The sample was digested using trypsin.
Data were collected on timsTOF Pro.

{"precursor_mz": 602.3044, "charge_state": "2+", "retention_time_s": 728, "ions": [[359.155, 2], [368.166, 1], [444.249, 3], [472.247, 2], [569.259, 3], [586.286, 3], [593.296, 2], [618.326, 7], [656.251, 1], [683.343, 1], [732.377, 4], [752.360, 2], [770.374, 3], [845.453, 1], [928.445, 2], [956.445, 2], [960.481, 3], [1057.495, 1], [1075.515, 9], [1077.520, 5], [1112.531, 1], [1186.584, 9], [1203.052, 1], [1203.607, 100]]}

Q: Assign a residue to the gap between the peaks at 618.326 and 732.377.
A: Taking the difference yields 114.051, in agreement with asparagine (N), residue mass 114.043.

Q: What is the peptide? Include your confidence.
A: KDDLNPSWTK
Match probability: 99%

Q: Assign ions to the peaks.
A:
ion	m/z
y5	618.33
y6 +N	732.38
y7 +L	845.45
y8 +D	960.48
y9 +D	1075.52
b3 +KDD	359.16
b4 +L	472.25
b5 +N	586.29
b6 +P	683.34
b7 +S	770.37
b8 +W	956.45
b9 +T	1057.50
b5-NH3	569.26
b7-H2O	752.36
a4	444.25
parent-H2O++	593.30
parent	1203.61

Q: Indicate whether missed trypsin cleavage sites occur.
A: The missed-cleavage count is 1, with no cut after K1.

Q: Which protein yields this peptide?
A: C2 domain-containing protein (L914_16950, W2MJ08), residues 60 to 69 (shared; other genes: 3).

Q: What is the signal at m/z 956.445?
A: m/z 956.445 is due to b8, that is, the first 8 residues (KDDLNPSW), charge 1+.

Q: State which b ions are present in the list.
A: b3, b4, b5, b6, b7, b8 and b9.